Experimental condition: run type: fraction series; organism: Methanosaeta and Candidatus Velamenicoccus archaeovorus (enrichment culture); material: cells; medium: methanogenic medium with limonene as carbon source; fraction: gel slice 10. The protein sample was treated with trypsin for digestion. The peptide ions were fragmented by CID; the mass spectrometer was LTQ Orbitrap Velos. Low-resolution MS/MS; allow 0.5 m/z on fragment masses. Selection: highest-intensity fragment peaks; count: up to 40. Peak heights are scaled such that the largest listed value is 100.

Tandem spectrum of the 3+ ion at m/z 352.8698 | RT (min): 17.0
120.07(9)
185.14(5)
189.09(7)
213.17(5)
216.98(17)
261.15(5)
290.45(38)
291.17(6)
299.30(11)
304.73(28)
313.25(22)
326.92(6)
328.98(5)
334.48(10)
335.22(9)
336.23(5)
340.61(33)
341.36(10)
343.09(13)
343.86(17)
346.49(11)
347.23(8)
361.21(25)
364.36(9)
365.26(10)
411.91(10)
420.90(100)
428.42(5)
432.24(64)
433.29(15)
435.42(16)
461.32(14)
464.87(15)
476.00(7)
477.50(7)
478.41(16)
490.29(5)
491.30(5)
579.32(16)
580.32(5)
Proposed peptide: KVHIFAGER
Confidence: very high, 99%
Modifications: none | Molecular formula: C48H77N15O12 | Share of listed intensity explained: 43% | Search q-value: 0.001
Annotation: {"120.07": "immonium F", "216.98": "y4^2", "290.45": "y5^2", "313.25": "b5^2", "361.21": "y3", "365.26": "b3", "432.24": "y4", "433.29": "y4+i", "461.32": "b4-NH3", "464.87": "y8^2", "478.41": "b4", "579.32": "y5", "580.32": "y5+i"}